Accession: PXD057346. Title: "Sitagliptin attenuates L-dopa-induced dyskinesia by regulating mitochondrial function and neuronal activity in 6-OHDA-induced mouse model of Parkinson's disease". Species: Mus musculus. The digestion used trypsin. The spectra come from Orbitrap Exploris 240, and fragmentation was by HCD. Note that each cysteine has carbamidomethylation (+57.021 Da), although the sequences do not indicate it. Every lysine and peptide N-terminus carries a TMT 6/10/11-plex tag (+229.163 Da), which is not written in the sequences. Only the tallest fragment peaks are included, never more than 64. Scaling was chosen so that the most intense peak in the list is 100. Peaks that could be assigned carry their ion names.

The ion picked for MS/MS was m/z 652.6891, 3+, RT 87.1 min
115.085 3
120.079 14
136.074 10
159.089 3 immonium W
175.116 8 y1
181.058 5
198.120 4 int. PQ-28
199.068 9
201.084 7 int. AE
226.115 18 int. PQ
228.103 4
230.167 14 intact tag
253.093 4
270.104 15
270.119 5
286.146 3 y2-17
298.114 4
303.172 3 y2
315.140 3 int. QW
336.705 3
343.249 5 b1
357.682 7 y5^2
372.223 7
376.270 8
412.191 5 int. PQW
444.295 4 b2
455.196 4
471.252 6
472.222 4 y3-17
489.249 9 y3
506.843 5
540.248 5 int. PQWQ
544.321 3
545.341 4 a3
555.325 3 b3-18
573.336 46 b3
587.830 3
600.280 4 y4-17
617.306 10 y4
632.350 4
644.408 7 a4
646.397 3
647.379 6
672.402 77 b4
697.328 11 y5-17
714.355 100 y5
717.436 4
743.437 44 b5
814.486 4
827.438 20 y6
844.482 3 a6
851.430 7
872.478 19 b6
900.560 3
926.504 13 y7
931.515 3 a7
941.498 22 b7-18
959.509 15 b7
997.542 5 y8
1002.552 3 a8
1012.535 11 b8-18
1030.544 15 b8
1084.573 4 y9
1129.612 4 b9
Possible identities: {"LTEVAESAVIPQWQR": "99%"}
Mods: only the fixed ones
Precursor mass error: -11.5 ppm
Backbone bonds with an ion: 14 of 14
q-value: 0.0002
Protein match: Alanine--tRNA ligase, mitochondrial (Aars2, Q14CH7)
Precursor neutral mass: 1955.045 Da
Stretches of unproven order: none